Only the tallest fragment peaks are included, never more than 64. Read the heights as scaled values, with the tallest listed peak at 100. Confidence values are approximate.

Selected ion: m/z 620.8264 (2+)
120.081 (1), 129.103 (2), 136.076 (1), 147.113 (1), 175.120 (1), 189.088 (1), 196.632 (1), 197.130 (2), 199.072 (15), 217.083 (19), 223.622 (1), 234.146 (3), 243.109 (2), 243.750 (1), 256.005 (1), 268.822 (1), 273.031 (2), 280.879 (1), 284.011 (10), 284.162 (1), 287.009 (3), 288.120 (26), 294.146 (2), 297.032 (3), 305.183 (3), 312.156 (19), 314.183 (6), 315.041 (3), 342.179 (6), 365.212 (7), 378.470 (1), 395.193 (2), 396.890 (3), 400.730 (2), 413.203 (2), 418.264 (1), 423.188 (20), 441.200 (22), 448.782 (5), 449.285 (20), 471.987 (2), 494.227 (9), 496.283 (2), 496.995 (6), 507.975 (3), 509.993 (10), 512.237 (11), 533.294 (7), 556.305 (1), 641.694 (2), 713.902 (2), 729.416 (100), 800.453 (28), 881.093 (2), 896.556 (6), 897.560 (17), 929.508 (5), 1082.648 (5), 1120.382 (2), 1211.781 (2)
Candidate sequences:
1. [Gln->pyro-Glu]-QLSEAPVDLASK: 99%
Monoisotopic mass: 1239.6347 Da | Protein: TERF1-interacting nuclear factor 2 (TINF2, Q9BSI4) | Species: Homo sapiens
Peak labels: 147.113 is y1; 234.146 is y2; 305.183 is y3; 418.264 is y4; 533.294 is y5; 729.416 is y7; 365.212 is y7(2+); 800.453 is y8; 400.730 is y8(2+); 312.156 is b3; 441.200 is b4; 512.237 is b5; 129.103 is y1-H2O; 556.305 is y11-H2O(2+); 294.146 is b3-H2O; 423.188 is b4-H2O; 494.227 is b5-H2O; 197.130 is a2; 284.162 is a3; 413.203 is a4; 189.088 is int. SE-CO; 199.072 is int. SE-H2O; 217.083 is int. SE; 288.120 is int. SEA

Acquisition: Sample from Homo sapiens. Digest: trypsin. Method used for fragmentation: HCD.